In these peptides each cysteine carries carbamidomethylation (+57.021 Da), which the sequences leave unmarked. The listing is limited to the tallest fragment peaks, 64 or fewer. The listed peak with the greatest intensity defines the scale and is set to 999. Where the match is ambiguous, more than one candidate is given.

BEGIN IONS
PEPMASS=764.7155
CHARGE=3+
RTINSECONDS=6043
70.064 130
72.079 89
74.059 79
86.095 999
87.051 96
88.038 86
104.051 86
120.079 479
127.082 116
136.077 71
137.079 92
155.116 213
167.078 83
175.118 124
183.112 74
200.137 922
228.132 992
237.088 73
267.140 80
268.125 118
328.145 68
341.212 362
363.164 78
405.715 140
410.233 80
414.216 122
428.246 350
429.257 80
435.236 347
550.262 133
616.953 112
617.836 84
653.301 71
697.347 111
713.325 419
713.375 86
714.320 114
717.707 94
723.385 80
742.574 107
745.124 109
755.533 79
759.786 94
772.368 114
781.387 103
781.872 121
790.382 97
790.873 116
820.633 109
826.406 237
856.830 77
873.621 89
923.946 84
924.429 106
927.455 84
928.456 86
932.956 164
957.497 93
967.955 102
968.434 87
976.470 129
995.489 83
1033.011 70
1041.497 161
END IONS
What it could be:
  NILSPSTPFFFNTLYDPYR - 0.50
  NLLSPSTPFFFNTLYDPYR - 0.50
Observed mass: 2291.125 Da
Annotation (top candidate):
imm L/I	86.10
b2	228.13
a2	200.14
imm F	120.08
y5	713.33
b3	341.21
b4	428.25
y3	435.24
y6	826.41
y15++	932.96
y8	1041.50
y4	550.26
imm P	70.06
y16++	976.47
y1	175.12
y12-NH3++	781.87
y15-NH3++	924.43
y12-H2O++	781.39
y16-NH3++	967.96
y12++	790.38
b9	957.50
imm D	88.04
b7	713.38
y7 iso1	928.46
y15-H2O++	923.95
y7	927.46
b4-H2O	410.23
imm T	74.06
int(FNT)	363.16
imm Y	136.08
y17++	1033.01

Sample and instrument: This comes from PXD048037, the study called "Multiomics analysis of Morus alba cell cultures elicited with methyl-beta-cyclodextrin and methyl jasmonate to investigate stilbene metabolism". Material from Morus alba was analysed. Sample conditions: material: suspension culture cells; extract: total protein, phenol extraction, tryptic digest. Digestion: trypsin. MS/MS on 6550 iFunnel Q-TOF LC/MS, fragmentation by CID.